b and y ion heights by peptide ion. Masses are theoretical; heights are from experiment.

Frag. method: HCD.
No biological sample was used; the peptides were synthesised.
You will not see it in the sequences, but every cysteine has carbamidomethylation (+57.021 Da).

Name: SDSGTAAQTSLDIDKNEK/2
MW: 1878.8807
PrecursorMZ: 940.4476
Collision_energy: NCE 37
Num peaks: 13
147.113 28 y1
203.066 61 b2
390.198 57 y3
518.293 100 y4
590.242 21 b7
633.320 89 y5
746.404 53 y6
861.431 39 y7
974.515 30 y8
1061.547 59 y9
1162.595 66 y10
1361.691 38 y12
1432.728 21 y13

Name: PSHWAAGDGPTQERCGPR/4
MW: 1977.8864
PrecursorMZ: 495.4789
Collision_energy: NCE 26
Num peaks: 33
175.119 3 y1
185.092 3 b2
254.619 19 b4^2
290.137 67 b5^2
322.151 14 b3
323.166 3 y5^2
325.656 35 b6^2
354.167 9 b7^2
367.514 22 y9^3
386.521 17 y10^3
411.680 20 b8^2
424.863 3 y11^3
440.191 8 b9^2
443.870 3 y12^3
451.717 5 y7^2
467.549 8 y13^3
491.228 99 y14^3
502.241 19 y8^2
508.230 9 b4
550.767 45 y9^2
553.255 5 y15^3
579.267 100 b5
579.278 100 y10^2
627.952 14 y17^3
636.791 36 y11^2
645.325 3 y5
650.305 10 b6
665.302 81 y12^2
700.820 80 y13^2
707.326 4 b7
736.339 16 y14^2
822.353 4 b8
879.374 4 b9

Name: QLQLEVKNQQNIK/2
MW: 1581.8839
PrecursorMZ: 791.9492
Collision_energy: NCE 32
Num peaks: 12
147.113 68 y1
242.150 72 b2
260.197 51 y2
370.208 77 b3
374.240 16 y3
671.378 21 y11^2
727.920 16 y12^2
744.400 69 y6
872.495 86 y7
971.563 100 y8
1100.606 89 y9
1213.690 68 y10

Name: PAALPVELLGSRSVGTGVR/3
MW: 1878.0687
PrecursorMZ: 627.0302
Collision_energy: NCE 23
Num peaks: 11
169.097 9 b2
240.134 14 b3
353.218 20 b4
488.270 1 y10^2
601.354 1 y12^2
665.875 1 y13^2
715.410 1 y14^2
763.936 100 y15^2
820.478 12 y16^2
855.997 34 y17^2
891.515 12 y18^2

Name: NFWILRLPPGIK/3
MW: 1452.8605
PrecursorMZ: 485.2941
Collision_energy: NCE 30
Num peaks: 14
147.113 23 y1
256.166 1 y5^2
260.197 5 y2
262.119 8 b2
414.271 14 y4
447.300 23 y8^2
448.198 2 b3
503.842 72 y9^2
511.324 19 y5
596.882 100 y10^2
624.408 5 y6
670.416 16 y11^2
893.593 9 y8
1006.677 2 y9

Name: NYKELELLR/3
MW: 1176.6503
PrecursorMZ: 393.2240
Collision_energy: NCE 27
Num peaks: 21
136.074 19 Imm-Y
144.605 1 y2^2
175.119 31 y1
201.147 8 y3^2
265.668 1 y4^2
268.129 1 b4^2
278.114 3 b2
288.203 63 y2
322.211 1 y5^2
401.287 100 y3
406.208 2 b3
450.779 19 y7^2
502.277 1 b8^2
530.330 35 y4
532.311 8 y8^2
535.251 10 b4
643.414 13 y5
648.335 5 b5
772.456 19 y6
777.378 2 b6
900.551 1 y7